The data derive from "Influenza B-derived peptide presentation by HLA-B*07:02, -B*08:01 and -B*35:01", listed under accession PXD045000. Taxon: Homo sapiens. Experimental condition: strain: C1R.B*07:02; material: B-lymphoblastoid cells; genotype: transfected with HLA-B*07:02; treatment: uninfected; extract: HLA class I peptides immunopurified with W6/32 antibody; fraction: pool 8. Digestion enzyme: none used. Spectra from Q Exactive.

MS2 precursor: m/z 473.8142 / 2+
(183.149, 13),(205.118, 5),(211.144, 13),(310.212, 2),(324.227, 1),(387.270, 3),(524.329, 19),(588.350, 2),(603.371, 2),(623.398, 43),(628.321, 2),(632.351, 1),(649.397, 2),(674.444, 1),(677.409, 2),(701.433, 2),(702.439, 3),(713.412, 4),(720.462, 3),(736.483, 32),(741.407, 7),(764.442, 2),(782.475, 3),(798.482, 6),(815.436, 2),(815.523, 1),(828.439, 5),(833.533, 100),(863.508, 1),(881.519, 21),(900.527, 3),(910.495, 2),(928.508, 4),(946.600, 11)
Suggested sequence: IPIVHRVL (possible); IPIVHRVI (possible)
Measured neutral mass: 945.614 Da
Peak identities for the first candidate: a2 183.15 | b2 211.14 | int PIV 310.21 | b3 324.23 | y3 387.27 | y4 524.33 | int PIVHR 603.37 | y5 623.40 | int PIVHRV 702.44 | y6 736.48 | b7 815.52 | y7 833.53